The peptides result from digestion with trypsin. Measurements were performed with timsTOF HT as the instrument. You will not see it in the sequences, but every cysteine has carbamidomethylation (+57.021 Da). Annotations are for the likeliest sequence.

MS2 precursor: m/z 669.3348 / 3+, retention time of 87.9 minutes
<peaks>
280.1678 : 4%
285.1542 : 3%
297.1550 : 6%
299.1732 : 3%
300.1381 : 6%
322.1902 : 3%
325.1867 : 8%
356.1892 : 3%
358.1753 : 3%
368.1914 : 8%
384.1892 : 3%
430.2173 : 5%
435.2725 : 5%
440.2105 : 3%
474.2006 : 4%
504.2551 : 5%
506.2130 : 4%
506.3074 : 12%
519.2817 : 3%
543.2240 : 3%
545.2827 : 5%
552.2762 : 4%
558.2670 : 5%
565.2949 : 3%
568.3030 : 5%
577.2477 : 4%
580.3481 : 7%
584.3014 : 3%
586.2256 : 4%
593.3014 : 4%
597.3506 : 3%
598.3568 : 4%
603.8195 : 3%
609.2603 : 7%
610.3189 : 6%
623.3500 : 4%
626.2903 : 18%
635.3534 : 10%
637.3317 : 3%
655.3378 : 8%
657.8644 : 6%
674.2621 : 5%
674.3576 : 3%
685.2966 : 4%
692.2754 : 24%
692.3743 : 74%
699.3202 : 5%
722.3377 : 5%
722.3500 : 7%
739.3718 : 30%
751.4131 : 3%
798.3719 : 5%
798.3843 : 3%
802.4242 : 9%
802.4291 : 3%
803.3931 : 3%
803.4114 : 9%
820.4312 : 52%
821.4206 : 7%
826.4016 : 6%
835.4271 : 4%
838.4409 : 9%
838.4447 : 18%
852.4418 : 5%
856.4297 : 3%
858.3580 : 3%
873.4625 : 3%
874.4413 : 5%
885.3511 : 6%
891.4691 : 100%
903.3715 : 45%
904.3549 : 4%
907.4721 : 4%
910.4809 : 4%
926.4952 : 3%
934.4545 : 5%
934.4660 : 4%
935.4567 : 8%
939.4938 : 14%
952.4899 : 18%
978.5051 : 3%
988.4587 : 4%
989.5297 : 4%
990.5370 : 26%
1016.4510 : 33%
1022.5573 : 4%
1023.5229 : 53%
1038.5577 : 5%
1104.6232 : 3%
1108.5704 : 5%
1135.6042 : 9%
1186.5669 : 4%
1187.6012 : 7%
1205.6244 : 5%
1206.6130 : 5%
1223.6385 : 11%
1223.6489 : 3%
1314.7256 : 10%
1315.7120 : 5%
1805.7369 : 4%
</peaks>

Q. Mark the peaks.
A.
* 299.1732 = int(VAQ)
* 300.1381 = b3-H2O+
* 322.1902 = y2+
* 325.1867 = int(PNL)
* 435.2725 = y3+
* 506.2130 = b5+
* 506.3074 = y4+
* 577.2477 = b6+
* 623.3500 = int(PNLVAQ)
* 635.3534 = y5+
* 657.8644 = y12++
* 674.2621 = b7-H2O+
* 674.3576 = y6-H2O+
* 692.2754 = b7+
* 692.3743 = y6+
* 802.4242 = y7-H2O+
* 803.4114 = y7-NH3+
* 820.4312 = y7+
* 873.4625 = y8-H2O+
* 874.4413 = y8-NH3+
* 885.3511 = b9-H2O+
* 891.4691 = y8+
* 903.3715 = b9+
* 988.4587 = a10+
* 990.5370 = y9+
* 1016.4510 = b10+
* 1186.5669 = b12+
* 1314.7256 = y12+

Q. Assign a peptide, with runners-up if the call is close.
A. MSVGMADPNLVAQGEALFR, very high

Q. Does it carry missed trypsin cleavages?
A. No site was missed.

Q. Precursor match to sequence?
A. The theoretical m/z is 669.3326, which gives an error of +3.2 ppm.

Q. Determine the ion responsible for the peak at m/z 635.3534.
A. What appears at m/z 635.3534 is y5+, namely the last 5 residues (EALFR), charge 1+.